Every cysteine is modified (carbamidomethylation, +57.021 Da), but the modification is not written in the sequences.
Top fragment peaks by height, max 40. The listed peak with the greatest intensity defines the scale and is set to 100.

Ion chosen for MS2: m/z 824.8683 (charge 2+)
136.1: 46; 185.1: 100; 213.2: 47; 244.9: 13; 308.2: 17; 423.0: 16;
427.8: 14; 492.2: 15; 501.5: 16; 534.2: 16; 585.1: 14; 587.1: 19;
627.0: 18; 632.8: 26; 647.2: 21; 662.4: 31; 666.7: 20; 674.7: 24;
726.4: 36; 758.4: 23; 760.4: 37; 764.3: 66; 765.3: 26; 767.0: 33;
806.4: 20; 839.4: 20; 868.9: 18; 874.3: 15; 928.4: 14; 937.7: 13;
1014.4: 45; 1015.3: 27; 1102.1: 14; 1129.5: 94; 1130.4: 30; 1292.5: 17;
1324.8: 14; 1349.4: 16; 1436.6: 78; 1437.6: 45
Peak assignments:
imm. Y	136.1
a2	185.1
b2	213.2
y4	492.2
y11(2+)	647.2
y7	764.3
y7+i	765.3
y9	1014.4
y9+i	1015.3
y10	1129.5
y10+i	1130.4
y11	1292.5
y12	1349.4
y13	1436.6
y13+i	1437.6
Peptide call: LVSGYDSYGNTCGQK
Confidence in the match: secure, 99%
Modified residues: only the fixed ones
Molecular formula: C69H105N19O26S
Intensity explained: 57%
Backbone bonds with an ion: 7 of 14
Protein match: Choline transporter-like protein (slc44a1a, F1Q9M4)

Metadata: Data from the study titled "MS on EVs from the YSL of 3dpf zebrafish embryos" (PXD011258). The sample under study is from Danio rerio. Recorded for this sample: material: extracellular vesicles. Protease used: trypsin. Instrument: LTQ Orbitrap; fragmentation: HCD. Fragments were measured at unit resolution, so match them within 0.5 m/z.